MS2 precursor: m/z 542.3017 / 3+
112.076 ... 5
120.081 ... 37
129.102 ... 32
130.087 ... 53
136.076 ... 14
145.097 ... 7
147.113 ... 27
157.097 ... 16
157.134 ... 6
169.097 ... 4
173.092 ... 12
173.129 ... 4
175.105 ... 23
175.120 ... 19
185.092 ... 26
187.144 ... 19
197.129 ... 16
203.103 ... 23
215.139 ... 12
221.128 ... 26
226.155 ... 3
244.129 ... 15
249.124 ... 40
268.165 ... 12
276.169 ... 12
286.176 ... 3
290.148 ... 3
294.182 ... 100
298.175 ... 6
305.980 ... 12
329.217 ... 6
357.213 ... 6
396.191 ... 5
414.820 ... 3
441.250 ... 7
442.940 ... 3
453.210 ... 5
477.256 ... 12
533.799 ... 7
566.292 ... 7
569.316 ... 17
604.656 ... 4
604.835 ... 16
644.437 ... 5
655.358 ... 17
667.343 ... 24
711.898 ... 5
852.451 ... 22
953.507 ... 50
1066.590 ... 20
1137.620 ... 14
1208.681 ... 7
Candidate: TTLTAAITK(+57.02)TLYDR, 90%
Modifications: carbamidomethylation on K9 | Calculated mass: 1623.8832 Da | Matched intensity: 44% | Bond coverage: 12 of 13 | From protein: Elongation factor Tu (tuf1, Q18CE4) | Protein positions: 26-39 | Protein's organism: Clostridioides difficile | Neutral mass: 1623.883 Da | Residues the ladder does not order: none
Assignments: [(953.507, "y7"), (185.092, "b2-H2O"), (667.343, "y5"), (203.103, "b2"), (175.105, "a2"), (852.451, "y6"), (1066.590, "y8"), (175.120, "y1"), (655.358, "y11²⁺"), (569.316, "y9²⁺"), (604.835, "y10²⁺"), (244.129, "TAA internal"), (1137.620, "y9"), (136.076, "imm(Y)"), (477.256, "y7²⁺"), (268.165, "LTA-H2O internal"), (1208.681, "y10"), (533.799, "y8²⁺"), (566.292, "y4"), (357.213, "LTAA internal"), (298.175, "b3-H2O"), (711.898, "y12²⁺"), (453.210, "y3"), (290.148, "y2"), (286.176, "LTA internal")]

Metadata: The sample under study is from Clostridioides difficile 630. Conditions of this sample: strain: 630; material: spores; extract: total spore proteins, urea 8 M. Digestion: trypsin. Instrument = Q Exactive HF; fragmentation = HCD.